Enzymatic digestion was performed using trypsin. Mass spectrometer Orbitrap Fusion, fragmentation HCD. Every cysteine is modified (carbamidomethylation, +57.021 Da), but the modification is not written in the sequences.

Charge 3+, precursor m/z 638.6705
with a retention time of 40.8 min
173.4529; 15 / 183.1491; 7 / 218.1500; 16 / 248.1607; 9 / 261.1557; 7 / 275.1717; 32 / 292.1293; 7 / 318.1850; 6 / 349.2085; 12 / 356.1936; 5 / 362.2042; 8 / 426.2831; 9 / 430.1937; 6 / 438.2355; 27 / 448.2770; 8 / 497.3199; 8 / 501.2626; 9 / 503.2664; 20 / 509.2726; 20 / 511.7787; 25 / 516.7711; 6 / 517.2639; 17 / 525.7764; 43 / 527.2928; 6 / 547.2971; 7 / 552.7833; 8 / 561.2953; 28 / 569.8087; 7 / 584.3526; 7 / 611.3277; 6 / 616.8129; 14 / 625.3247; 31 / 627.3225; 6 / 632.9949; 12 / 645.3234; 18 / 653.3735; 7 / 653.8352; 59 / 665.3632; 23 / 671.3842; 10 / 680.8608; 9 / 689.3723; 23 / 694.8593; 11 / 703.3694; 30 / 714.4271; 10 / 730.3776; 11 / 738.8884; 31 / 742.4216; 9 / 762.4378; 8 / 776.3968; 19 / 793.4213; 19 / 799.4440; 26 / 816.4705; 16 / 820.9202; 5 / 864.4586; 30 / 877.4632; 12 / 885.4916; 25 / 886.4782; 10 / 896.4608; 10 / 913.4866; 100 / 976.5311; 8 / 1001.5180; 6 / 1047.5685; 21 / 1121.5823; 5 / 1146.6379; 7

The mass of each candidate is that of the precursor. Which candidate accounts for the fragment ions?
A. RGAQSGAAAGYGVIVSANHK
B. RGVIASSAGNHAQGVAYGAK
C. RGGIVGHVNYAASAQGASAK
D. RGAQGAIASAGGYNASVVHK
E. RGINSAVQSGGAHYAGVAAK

Answer: B

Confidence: confident
Annotated peaks: b10 = 913.4866, b14^2+ = 653.8352, b11^2+ = 525.7764, y3 = 275.1717, b16^2+ = 738.8884, b13^2+ = 625.3247, b15^2+ = 703.3694, y9 = 864.4586, b12^2+ = 561.2953, y4 = 438.2355, b9 = 799.4440, a10 = 885.4916, y7 = 665.3632, y5 = 509.2726, y8-NH3 = 776.3968, y8 = 793.4213, b14-NH3^2+ = 645.3234, b11-NH3^2+ = 517.2639, y2 = 218.1500, b13-NH3^2+ = 616.8129, precursor-NH3^3+ = 632.9949, b15-NH3^2+ = 694.8593, b16-NH3^2+ = 730.3776, a8 = 714.4271, b7 = 671.3842, b10-NH3 = 896.4608, b4 = 426.2831, b8 = 742.4216, y10^2+ = 501.2626, b5 = 497.3199, b12-NH3^2+ = 552.7833, b7-H2O = 653.3735, b6 = 584.3526, int(AYG) = 292.1293, b11-H2O^2+ = 516.7711, y10 = 1001.5180, b12 = 1121.5823, int(AQGV) = 356.1936